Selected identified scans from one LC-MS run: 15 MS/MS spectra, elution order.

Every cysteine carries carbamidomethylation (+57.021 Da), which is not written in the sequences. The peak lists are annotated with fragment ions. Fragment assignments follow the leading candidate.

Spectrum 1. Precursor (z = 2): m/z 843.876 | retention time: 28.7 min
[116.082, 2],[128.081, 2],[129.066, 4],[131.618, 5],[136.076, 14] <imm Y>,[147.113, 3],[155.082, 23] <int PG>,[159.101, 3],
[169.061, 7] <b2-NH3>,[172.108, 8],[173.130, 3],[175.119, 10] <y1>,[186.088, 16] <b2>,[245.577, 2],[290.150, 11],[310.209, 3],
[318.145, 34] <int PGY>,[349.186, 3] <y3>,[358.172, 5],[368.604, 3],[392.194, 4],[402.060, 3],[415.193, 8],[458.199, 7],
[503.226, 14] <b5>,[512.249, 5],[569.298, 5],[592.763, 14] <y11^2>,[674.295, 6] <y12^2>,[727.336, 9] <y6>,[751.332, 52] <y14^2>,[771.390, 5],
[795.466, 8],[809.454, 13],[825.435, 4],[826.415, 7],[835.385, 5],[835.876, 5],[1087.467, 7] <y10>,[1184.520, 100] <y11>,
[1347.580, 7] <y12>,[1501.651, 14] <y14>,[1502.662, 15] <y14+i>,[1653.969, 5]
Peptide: GQPGYPSSADYSQSSR
Confidence: fairly high, 90%
Monoisotopic mass: 1685.7281 Da

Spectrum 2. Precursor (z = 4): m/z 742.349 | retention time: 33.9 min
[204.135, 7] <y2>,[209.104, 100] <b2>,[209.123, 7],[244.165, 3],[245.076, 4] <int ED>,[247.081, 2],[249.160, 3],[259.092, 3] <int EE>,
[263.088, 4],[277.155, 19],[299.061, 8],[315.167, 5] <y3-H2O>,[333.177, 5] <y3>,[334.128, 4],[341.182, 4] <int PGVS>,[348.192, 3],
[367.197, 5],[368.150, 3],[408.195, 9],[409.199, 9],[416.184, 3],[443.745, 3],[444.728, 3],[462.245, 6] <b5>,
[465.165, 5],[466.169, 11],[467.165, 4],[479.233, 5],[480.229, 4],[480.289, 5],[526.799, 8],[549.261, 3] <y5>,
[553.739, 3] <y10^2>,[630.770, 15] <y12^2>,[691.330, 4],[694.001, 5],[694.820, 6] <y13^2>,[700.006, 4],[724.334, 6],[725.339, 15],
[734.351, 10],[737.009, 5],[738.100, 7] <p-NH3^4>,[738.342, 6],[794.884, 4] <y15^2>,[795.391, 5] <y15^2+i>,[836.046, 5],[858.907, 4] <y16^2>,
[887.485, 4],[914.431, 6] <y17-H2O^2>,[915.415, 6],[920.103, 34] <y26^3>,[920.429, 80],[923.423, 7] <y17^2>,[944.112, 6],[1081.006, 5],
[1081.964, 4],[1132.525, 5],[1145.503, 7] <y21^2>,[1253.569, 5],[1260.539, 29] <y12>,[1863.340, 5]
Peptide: HAPGVSKEDAEEQTVKPGPEEAMSEEGK
Confidence: fairly high, 90%
Monoisotopic mass: 2965.3611 Da

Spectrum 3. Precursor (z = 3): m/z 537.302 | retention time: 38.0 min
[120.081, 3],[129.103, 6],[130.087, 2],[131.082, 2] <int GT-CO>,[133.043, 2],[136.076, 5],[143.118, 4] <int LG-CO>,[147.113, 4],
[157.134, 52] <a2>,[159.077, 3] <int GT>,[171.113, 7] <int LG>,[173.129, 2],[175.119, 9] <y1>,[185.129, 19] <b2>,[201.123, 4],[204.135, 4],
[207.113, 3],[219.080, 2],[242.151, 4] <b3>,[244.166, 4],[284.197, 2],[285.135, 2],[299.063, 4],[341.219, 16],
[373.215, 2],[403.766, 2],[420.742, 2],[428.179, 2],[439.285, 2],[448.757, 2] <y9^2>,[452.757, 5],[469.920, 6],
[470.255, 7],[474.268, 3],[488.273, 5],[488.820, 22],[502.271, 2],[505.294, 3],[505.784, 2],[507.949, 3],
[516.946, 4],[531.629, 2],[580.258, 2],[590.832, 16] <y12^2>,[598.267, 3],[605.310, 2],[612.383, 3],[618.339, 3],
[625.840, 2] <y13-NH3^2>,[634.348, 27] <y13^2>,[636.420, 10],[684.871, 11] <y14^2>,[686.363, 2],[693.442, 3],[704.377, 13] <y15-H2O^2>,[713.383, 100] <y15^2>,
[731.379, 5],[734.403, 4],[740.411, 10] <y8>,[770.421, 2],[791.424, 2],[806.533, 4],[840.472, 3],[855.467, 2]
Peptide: ALGTSGNLRPGPSGGLR
Confidence: high, 99%
Monoisotopic mass: 1608.8696 Da

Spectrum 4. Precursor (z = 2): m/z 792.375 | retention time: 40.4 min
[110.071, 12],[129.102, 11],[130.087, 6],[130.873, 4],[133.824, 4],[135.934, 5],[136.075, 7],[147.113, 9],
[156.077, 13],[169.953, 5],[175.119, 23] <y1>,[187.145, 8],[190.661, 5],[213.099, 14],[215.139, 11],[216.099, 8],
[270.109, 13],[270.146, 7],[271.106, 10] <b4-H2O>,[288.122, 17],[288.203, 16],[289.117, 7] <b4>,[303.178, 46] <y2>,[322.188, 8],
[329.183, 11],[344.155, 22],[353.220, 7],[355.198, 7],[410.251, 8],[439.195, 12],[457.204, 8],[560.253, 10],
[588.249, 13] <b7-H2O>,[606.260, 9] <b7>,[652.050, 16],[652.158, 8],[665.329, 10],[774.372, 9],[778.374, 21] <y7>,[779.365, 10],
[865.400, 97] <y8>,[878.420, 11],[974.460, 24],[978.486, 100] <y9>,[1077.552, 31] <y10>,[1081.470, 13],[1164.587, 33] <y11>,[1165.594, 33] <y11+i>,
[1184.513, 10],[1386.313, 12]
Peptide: SGSGMSVISSSSVDQR
Confidence: high, 99%
Monoisotopic mass: 1582.7257 Da

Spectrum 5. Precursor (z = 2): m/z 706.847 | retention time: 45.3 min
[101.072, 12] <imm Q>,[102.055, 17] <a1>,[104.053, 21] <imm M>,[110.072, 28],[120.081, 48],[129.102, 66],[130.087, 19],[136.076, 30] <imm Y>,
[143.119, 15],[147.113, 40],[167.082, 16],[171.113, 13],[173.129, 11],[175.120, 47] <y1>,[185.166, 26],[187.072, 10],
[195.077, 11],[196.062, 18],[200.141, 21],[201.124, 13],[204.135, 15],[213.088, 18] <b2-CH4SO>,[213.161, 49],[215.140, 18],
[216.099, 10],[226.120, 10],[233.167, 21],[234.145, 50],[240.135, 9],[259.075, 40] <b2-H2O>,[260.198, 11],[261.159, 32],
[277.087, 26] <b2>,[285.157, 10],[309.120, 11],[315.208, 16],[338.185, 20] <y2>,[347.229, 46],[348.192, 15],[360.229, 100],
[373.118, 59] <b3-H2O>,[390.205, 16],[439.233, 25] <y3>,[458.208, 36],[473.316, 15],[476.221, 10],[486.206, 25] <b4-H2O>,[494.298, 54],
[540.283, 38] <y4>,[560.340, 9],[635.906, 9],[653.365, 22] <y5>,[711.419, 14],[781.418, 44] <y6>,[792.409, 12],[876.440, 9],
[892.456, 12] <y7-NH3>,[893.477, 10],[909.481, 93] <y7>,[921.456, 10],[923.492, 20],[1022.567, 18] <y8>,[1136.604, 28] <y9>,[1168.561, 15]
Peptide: EM(ox)NIQQLTTYR
Confidence: high, 99%
Monoisotopic mass: 1411.6766 Da

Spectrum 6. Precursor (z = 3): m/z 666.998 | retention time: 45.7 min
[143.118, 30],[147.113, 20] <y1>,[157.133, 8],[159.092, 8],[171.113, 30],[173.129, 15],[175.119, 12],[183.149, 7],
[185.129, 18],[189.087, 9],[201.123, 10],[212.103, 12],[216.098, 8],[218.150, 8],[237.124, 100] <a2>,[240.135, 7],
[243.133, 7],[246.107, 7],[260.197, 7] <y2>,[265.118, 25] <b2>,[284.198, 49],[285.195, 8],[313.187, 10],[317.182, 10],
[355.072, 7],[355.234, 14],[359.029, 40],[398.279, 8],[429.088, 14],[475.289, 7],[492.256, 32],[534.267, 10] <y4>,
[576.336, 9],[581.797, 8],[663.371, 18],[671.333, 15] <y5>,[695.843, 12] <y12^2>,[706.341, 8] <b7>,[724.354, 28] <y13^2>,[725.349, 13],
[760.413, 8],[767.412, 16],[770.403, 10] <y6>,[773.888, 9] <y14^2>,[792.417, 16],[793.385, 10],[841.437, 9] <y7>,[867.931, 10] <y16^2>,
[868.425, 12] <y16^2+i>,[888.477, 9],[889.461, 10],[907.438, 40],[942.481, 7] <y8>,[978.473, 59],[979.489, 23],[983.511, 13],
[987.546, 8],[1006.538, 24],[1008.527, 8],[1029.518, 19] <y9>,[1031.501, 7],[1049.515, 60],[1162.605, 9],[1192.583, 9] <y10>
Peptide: TYTSVGPTYSTAVHNCLK
Confidence: high, 99%
Monoisotopic mass: 1997.9517 Da
Looks chimeric with: GILAADESTGSIAK/2 at m/z 666.86, with 171.113 (b2); 218.150 (y2); 284.198 (b3); 355.234 (b4); 475.289 (y5); 576.336 (y6); 663.371 (y7); 907.438 (y9); 978.473 (y10); 1049.515 (y11)

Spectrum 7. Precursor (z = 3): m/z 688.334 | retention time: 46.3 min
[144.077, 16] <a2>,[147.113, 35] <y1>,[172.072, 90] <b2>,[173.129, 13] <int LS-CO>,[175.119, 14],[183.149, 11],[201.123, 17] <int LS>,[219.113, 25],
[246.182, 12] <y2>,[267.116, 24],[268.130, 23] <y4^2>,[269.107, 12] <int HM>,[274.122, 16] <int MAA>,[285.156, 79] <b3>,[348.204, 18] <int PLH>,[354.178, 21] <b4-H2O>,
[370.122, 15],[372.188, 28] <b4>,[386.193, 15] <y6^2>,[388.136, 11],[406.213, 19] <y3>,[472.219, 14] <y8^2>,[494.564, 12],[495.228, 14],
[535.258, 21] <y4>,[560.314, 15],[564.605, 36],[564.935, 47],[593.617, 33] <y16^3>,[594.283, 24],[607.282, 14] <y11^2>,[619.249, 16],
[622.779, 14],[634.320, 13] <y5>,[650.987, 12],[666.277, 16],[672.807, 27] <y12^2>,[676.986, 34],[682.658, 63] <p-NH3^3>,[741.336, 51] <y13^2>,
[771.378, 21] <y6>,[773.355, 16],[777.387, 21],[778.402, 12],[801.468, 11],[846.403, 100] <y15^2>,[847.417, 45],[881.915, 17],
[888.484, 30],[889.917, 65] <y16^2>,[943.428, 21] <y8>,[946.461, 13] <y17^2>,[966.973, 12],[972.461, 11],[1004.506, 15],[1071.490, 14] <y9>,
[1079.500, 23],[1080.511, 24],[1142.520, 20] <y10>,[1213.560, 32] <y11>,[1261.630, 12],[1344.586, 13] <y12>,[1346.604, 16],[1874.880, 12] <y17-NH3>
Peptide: NGLSPLHMAAQGDHVECVK
Confidence: high, 99%
Monoisotopic mass: 2061.9724 Da

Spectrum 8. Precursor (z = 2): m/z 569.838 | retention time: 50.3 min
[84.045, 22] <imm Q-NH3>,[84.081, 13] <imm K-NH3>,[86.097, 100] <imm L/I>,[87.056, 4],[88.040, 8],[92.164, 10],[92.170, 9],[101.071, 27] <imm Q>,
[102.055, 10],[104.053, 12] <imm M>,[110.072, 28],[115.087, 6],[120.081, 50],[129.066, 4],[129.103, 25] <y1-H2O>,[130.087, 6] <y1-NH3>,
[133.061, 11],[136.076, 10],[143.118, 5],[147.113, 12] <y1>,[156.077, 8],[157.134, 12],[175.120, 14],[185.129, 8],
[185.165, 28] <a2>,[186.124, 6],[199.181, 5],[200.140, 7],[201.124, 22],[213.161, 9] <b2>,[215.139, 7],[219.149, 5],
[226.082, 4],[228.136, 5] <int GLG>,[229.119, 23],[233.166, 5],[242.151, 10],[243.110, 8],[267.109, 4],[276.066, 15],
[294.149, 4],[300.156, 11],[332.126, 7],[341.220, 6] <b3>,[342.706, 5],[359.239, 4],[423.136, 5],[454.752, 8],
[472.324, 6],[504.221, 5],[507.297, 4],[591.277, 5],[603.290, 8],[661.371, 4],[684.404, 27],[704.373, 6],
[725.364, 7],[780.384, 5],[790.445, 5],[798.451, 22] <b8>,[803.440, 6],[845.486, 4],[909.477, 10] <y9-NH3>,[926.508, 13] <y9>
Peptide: IVQGLGVMPPK
Confidence: fairly high, 90%
Monoisotopic mass: 1137.6580 Da

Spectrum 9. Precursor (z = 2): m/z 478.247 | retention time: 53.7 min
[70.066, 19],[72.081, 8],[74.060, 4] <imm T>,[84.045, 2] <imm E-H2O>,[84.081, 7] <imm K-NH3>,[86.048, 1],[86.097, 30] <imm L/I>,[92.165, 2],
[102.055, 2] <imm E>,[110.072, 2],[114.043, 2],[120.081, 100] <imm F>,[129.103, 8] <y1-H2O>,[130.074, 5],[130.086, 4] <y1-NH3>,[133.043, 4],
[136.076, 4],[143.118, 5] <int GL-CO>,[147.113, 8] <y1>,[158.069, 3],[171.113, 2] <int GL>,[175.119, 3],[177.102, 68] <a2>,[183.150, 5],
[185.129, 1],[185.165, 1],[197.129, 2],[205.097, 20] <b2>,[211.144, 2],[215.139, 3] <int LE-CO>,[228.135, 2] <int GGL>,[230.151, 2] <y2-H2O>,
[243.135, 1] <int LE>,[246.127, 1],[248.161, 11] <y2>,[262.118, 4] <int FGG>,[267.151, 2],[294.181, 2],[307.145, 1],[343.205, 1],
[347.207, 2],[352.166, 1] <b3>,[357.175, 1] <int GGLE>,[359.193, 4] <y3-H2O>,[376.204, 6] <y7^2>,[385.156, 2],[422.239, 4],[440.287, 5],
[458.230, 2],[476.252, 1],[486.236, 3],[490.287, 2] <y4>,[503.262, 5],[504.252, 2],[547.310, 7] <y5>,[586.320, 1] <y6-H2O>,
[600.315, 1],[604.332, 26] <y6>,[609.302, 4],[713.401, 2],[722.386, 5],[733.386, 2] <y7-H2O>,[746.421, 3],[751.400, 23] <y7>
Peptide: GFFGGLETK
Confidence: high, 99%
Monoisotopic mass: 954.4811 Da

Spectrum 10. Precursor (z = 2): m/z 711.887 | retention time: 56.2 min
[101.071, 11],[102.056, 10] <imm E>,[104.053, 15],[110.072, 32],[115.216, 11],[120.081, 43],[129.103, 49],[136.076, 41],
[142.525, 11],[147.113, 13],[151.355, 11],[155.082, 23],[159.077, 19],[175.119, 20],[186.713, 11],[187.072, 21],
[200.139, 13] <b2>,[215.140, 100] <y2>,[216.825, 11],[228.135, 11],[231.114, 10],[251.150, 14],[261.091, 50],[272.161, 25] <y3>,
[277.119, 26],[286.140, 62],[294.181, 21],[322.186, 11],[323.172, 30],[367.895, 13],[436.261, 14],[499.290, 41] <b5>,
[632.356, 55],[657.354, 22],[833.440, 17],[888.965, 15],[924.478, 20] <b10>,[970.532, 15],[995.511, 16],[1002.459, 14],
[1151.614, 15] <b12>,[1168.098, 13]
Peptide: KADALPEGAALNGPV
Confidence: fairly high, 90%
Monoisotopic mass: 1421.7514 Da

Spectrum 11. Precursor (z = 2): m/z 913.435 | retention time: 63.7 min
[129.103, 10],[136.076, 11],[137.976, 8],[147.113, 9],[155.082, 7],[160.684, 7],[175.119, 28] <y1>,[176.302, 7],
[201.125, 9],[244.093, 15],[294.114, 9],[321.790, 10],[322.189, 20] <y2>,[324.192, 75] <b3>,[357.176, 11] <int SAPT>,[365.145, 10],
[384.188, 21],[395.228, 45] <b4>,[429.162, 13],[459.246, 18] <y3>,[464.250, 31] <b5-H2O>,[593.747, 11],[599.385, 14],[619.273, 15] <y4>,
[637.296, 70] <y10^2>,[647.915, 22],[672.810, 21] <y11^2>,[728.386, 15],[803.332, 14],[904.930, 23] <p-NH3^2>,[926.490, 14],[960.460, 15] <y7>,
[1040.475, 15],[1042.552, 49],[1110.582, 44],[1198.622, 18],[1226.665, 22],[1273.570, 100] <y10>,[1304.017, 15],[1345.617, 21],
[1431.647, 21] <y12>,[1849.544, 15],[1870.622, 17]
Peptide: (pyro)-QVLASAPTDNNLCHFR
Confidence: high, 99%
Monoisotopic mass: 1824.8577 Da

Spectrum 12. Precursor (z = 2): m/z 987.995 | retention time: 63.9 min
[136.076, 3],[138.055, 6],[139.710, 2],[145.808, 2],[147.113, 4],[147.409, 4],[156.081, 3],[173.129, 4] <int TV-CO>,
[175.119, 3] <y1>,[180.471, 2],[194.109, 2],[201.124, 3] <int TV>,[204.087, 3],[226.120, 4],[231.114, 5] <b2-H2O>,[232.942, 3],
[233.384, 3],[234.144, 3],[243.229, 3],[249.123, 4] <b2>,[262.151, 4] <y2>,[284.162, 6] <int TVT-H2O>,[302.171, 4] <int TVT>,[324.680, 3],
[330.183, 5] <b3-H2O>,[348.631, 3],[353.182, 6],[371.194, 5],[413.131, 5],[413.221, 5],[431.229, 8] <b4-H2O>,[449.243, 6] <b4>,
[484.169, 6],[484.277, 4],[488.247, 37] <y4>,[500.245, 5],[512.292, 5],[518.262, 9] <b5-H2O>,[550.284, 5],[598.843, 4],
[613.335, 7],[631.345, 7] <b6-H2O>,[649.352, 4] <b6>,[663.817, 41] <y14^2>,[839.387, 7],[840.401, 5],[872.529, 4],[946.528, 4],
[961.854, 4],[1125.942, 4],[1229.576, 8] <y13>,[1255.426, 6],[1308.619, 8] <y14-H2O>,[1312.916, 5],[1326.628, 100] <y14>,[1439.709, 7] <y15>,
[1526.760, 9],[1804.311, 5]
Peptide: FTVTSLPPAASAASADPESR
Confidence: fairly high, 90%
Monoisotopic mass: 1973.9694 Da

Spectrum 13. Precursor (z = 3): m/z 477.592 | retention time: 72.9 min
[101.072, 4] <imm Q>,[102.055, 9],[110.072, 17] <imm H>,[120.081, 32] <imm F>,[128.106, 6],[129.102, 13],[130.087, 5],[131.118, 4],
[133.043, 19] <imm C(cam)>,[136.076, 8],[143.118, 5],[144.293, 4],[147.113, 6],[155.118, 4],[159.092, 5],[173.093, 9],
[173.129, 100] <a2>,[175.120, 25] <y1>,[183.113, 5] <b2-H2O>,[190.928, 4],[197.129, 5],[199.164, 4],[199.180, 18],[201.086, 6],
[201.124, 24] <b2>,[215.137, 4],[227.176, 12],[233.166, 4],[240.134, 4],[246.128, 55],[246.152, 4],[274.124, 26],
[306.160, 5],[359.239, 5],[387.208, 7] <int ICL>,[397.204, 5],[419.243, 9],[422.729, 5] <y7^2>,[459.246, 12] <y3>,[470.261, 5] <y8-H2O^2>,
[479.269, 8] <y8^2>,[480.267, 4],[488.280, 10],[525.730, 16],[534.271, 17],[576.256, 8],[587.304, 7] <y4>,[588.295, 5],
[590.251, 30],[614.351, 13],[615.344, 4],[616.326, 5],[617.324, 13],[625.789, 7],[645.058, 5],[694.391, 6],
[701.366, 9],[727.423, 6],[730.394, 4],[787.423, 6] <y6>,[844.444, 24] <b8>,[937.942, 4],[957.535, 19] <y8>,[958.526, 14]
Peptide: SICLLGSLQFHR
Confidence: high, 99%
Monoisotopic mass: 1429.7500 Da

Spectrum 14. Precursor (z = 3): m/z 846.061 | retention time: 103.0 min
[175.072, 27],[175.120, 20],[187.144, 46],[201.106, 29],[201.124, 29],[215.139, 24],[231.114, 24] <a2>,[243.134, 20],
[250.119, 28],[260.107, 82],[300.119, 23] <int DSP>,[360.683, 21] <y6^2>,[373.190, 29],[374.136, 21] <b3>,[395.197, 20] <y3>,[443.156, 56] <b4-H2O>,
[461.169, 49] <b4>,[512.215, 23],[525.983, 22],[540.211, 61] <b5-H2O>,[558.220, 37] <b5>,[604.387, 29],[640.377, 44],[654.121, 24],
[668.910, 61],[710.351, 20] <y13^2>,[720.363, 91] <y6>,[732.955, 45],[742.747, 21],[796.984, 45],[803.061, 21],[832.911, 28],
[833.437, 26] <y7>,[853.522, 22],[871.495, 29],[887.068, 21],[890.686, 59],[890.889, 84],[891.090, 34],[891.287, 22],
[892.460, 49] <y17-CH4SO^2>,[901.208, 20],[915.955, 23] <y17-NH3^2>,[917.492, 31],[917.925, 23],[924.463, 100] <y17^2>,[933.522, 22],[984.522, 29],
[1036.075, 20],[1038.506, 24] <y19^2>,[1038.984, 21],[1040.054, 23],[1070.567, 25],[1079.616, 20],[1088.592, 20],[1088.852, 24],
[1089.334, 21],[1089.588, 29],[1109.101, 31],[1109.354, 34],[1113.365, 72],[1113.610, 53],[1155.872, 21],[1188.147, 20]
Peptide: (pyro)-QFDSPMPSPFHGGSFTLPLDTM(ox)K
Confidence: fairly high, 90%
Monoisotopic mass: 2535.1450 Da

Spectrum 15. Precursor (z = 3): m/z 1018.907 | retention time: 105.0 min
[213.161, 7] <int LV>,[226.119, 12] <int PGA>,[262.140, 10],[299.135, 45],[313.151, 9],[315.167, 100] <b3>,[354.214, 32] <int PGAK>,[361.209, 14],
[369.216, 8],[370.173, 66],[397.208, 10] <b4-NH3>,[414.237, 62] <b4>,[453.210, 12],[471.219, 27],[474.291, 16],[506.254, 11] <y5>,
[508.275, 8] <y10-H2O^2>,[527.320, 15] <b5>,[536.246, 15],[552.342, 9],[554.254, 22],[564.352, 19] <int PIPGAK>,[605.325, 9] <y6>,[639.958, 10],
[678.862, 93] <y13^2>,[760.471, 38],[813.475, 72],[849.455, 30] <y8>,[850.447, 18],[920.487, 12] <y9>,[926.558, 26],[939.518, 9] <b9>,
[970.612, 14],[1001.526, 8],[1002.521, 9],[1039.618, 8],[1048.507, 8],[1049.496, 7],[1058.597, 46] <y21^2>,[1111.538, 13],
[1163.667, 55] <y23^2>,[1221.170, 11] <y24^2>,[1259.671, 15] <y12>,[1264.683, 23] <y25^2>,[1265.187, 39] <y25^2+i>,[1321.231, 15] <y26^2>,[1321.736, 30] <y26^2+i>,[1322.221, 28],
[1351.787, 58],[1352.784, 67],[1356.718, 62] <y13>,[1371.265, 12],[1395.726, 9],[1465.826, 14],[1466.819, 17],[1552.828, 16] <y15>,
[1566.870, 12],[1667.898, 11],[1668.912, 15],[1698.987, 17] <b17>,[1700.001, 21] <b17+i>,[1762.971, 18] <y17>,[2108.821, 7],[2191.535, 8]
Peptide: SNLVISDPIPGAKPLPVPPELAPFVGSQSK
Confidence: fairly high, 90%
Monoisotopic mass: 3053.6801 Da

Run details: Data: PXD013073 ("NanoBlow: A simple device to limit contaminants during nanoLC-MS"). Species sampled: Mus musculus. Whole mouse brain lysed in SDC, reduced/alkylated, trypsin digested, HLB-SPE cleanup; Easy-nLC 1000 with 7 cm C18-AQ column, 12 or 120 min gradients, Q Exactive positive mode, top-15 DDA HCD. The sample: material: brain tryptic digest; dose: 100 ng peptide injected. The enzyme used for digestion was trypsin. MS instrument: Q Exactive | fragmentation: HCD.